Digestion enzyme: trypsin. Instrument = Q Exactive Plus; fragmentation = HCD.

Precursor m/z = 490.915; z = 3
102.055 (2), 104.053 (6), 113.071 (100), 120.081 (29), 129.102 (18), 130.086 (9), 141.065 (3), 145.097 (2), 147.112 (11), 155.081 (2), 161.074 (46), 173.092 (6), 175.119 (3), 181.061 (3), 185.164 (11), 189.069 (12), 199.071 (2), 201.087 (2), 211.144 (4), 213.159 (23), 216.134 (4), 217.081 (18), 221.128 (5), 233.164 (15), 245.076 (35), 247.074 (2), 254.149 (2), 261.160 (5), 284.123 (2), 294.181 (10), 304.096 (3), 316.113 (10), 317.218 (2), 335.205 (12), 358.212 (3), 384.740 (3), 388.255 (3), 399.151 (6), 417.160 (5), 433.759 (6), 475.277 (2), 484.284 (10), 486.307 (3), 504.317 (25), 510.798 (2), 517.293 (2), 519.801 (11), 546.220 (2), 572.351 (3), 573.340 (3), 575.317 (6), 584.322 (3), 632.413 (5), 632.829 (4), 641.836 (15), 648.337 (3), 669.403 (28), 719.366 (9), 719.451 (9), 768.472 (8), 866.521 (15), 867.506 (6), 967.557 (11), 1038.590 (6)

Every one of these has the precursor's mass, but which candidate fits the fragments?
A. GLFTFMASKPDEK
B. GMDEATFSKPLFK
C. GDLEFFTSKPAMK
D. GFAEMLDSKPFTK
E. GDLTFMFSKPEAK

Choose B, GMDEATFSKPLFK. Matched ions (b and y): 1 for A, 14 for B, 1 for C, 1 for D and 2 for E.

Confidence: high
Identified fragments:
102.055: E immonium
104.053: M immonium
120.081: F immonium
129.102: y1-H2O+
130.086: y1-NH3+
145.097: int AT-CO
147.112: y1+
155.081: int AT-H2O
161.074: a2+
173.092: int AT
189.069: b2+
201.087: int EA
211.144: int PL
216.134: int SK
217.081: int DE-CO
233.164: int LF-CO
245.076: int DE
247.074: int MD
261.160: int LF
294.181: y2+
304.096: b3+
316.113: int DEA
358.212: int PLF
417.160: int DEAT
433.759: y7++
475.277: y8-H2O++
484.284: y8++
486.307: y4-H2O+
504.317: y4+
510.798: y9-H2O++
519.801: y9++
575.317: y10-H2O++
584.322: y10++
632.413: y5+
632.829: y11-H2O++
641.836: y11++
719.451: y6+
967.557: y8+
1038.590: y9+